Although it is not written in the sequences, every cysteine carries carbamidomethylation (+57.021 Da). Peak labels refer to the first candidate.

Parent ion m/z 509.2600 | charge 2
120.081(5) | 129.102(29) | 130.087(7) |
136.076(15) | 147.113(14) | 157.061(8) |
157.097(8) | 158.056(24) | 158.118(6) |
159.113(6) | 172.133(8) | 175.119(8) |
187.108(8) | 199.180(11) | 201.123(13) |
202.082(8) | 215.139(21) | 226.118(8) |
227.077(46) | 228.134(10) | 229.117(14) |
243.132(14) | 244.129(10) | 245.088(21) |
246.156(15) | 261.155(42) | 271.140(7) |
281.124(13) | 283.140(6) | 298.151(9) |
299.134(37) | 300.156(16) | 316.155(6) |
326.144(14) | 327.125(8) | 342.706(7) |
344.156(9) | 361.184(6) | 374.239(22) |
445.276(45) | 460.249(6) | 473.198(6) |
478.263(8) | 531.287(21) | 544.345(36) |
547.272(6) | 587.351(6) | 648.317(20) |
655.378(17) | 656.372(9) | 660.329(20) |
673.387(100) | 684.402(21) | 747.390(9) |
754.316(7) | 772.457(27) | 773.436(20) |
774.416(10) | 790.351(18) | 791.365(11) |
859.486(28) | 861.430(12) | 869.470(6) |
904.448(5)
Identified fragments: 147.113: y1; 261.155: y2; 374.239: y3; 445.276: y4; 544.345: y5; 673.387: y6; 772.457: y7; 859.486: y8; 158.056: b1; 245.088: b2; 344.156: b3; 473.198: b4; 129.102: y1-H2O; 130.087: y1-NH3; 244.129: y2-NH3; 655.378: y6-H2O; 227.077: b2-H2O; 326.144: b3-H2O; 327.125: b3-NH3; 159.113: int(SV-CO); 187.108: int(SV); 201.123: int(VE-CO); 228.134: int(LN); 229.117: int(VE); 300.156: int(EVA)
First choice: [Carbamyl]-NSVEVALNK at M+1 (high)
Modifications: carbamylation on the N-terminus
Formula: C42H73N13O16
Calculated monoisotopic mass: 1015.5298 Da
Share of listed intensity explained: 57%
Cleavages seen: 8 of 8
Source protein: Tyrosine--tRNA ligase, cytoplasmic (YARS1, P54577)

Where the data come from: The sample material stems from Homo sapiens. The sample: run type: fraction series; strain: HEK293; material: cells; fraction: 04. Enzyme: trypsin. The method of fragmentation was HCD.